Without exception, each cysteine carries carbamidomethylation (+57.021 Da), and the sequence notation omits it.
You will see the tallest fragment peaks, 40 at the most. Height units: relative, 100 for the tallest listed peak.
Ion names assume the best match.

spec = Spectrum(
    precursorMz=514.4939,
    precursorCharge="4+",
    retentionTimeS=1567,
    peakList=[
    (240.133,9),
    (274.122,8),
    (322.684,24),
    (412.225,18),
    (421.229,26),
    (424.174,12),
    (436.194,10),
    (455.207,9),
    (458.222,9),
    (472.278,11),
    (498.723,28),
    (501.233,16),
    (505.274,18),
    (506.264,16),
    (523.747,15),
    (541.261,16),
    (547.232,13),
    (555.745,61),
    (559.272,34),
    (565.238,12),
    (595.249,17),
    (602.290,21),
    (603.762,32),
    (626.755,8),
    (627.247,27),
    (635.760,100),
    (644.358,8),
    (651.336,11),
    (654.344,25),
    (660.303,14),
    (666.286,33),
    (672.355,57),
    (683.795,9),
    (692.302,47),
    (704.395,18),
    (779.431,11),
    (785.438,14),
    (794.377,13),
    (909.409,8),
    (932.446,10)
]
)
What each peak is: 436.194 (y3 +M(+15.99)NR) | 565.238 (y4 +E) | 666.286 (y5 +T) | 794.377 (y6 +K) | 909.409 (y7 +D) | 455.207 (y7²⁺) | 498.723 (y8²⁺ +S) | 555.745 (y9²⁺ +N) | 635.760 (y10²⁺ +C) | 424.174 (y10³⁺) | 692.302 (y11²⁺ +L) | 458.222 (b4) | 559.272 (b5 +T) | 672.355 (b6 +I) | 785.438 (b7 +L) | 547.232 (y4-H2O) | 602.290 (y5-CH4SO) | 932.446 (y8-CH4SO) | 523.747 (y9-CH4SO²⁺) | 603.762 (y10-CH4SO²⁺) | 626.755 (y10-H2O²⁺) | 627.247 (y10-NH3²⁺) | 660.303 (y11-CH4SO²⁺) | 683.795 (y11-NH3²⁺) | 541.261 (b5-H2O) | 654.344 (b6-H2O) | 644.358 (a6) | 274.122 (LC internal) | 472.278 (KETI internal)
Sequences that fit:
1. AEKETILCNSDKTEM(+15.99)NR	99%
Mods: oxidation on M15
Elemental formula: C81H139N25O33S2
Theoretical neutral mass: 2053.9409 Da
Mass error: +2.7 ppm
Share of listed intensity explained: 78%
Protein match: Calsyntenin-2 (CLSTN2, Q9H4D0)
Protein's organism: Homo sapiens
Observed mass: 2053.946 Da

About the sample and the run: The sample derives from Homo sapiens. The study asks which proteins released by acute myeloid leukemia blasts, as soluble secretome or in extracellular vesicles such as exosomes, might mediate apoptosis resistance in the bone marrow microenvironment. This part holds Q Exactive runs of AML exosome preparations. Experimental condition: material: exosomes (extracellular vesicles) from AML blasts; clinical group: acute myeloid leukemia; method: LC-MS/MS, Q Exactive. Proteolysis was carried out with trypsin. The experiment used HCD for fragmentation.